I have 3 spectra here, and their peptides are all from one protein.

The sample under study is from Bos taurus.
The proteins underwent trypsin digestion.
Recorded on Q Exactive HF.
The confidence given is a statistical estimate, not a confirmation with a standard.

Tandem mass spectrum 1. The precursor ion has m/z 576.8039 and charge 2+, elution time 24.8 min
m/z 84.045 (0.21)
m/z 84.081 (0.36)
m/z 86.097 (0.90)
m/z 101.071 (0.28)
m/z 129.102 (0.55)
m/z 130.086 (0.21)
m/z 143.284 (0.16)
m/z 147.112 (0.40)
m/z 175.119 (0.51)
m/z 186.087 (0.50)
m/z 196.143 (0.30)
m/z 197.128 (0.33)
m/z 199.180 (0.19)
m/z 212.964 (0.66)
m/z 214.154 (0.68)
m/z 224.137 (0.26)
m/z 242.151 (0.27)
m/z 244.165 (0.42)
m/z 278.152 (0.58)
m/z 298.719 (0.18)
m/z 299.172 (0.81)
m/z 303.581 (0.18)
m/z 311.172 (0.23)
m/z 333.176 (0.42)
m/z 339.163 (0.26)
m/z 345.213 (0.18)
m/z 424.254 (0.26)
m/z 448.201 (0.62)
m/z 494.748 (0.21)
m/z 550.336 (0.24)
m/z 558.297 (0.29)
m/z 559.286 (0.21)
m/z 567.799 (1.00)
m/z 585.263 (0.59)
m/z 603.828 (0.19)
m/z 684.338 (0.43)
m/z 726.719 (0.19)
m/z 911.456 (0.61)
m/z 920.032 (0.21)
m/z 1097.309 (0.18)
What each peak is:
mz,ion
147.112,y1
333.176,y3
448.201,y4
585.263,y5
684.338,y6
911.456,y9
242.151,b2
299.172,b3
129.102,y1-18
130.086,y1-17
224.137,b2-18
339.163,b4-17
550.336,b6-18
494.748,b10-18(2+)
101.071,a1
214.154,a2
567.799,precursor-18(2+)
84.045,imm(E-18)
84.081,imm(K-17)
86.097,imm(L/I)
Plausible peptides: {"QLGGIVHDGEK": "99%"}

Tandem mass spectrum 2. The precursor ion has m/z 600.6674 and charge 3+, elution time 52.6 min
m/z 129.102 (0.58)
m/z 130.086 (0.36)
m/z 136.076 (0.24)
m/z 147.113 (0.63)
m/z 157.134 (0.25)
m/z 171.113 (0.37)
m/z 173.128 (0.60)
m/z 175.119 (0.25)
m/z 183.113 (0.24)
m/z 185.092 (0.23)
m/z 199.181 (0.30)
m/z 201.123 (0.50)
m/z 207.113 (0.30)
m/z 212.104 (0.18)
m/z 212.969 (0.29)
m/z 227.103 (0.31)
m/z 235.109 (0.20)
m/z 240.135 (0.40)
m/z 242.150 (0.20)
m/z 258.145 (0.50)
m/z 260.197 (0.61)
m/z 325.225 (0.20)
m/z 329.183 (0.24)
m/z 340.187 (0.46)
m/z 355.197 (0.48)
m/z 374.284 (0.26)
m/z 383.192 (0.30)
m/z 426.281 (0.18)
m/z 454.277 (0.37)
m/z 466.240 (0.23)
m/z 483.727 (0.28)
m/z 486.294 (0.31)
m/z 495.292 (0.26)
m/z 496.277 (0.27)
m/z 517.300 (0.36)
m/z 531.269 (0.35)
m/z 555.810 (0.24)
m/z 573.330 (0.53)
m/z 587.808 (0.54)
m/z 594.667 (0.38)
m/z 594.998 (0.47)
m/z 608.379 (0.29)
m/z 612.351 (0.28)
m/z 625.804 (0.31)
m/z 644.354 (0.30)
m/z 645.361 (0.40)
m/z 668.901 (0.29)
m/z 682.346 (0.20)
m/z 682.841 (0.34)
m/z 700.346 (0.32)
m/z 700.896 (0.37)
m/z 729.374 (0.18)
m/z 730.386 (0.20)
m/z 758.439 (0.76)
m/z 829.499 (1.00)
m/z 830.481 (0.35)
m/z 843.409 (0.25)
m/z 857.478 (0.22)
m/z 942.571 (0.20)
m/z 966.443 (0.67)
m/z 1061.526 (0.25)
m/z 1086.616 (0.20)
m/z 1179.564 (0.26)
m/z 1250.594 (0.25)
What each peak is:
mz,ion
147.113,y1
260.197,y2
486.294,y4
729.374,y6
857.478,y7
1061.526,y9
531.269,y9(2+)
587.808,y10(2+)
644.354,y11(2+)
700.896,y12(2+)
129.102,y1-18
130.086,y1-17
555.810,y10-64(2+)
612.351,y11-64(2+)
212.104,b2-18
383.192,b4-17
495.292,b5-18
496.277,b5-17
608.379,b6-18
594.667,precursor-18(3+)
594.998,precursor-17(3+)
340.187,int PEL
Plausible peptides: {"QTGLLLLGM(ox)KENPELK": "99%"}

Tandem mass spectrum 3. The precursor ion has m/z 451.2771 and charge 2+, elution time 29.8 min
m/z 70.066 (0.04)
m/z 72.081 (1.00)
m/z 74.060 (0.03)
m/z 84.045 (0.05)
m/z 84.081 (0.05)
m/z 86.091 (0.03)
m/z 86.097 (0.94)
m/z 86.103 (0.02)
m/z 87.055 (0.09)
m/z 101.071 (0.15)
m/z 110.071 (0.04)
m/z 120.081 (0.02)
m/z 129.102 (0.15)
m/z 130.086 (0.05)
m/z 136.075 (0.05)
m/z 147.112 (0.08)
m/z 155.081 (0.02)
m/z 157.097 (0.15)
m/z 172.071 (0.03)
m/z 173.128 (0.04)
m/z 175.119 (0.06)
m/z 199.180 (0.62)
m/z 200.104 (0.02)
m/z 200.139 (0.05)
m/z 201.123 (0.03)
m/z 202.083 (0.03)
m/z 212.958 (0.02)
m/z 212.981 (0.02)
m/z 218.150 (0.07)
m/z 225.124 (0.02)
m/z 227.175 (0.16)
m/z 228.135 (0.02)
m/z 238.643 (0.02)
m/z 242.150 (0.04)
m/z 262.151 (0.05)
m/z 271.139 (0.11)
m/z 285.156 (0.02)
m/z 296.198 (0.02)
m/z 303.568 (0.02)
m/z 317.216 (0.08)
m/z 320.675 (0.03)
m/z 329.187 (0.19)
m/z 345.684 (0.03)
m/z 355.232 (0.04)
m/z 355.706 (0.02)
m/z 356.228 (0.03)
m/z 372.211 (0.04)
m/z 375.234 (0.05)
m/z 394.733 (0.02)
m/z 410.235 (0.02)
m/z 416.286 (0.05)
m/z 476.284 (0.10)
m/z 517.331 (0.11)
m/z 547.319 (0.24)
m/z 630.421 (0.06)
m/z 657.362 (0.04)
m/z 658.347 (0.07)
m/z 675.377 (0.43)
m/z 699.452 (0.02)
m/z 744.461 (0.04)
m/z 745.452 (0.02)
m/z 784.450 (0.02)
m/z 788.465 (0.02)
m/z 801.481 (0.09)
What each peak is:
mz,ion
175.119,y1
262.151,y2
375.234,y3
476.284,y4
238.643,y4(2+)
547.319,y5
675.377,y6
788.465,y7
394.733,y7(2+)
227.175,b2
355.232,b3
657.362,y6-18
658.347,y6-17
329.187,y6-18(2+)
199.180,a2
173.128,int LS-28
200.104,int QA
201.123,int LS
242.150,int IQ
74.060,imm(T)
84.045,imm(Q-17)
86.097,imm(L/I)
101.071,imm(Q)
Plausible peptides: {"IIQATLSR": "99%"}
Another precursor seems to contribute: VGNLTVVAK/2 at m/z 450.78, with y1 147.112, b2 157.097, y2 218.150, b3 271.139, y3 317.216, y4 416.286, y5 517.331, y6 630.421, y7 744.461, y8 801.481

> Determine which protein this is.
Peroxisomal sarcosine oxidase (PIPOX, Q29RU9).

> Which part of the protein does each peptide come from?
QTGLLLLGMKENPELK (89-104), IIQATLSR (105-112), QLGGIVHDGEK (164-174).

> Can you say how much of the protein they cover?
Out of 392 residues, 35; that is 9%.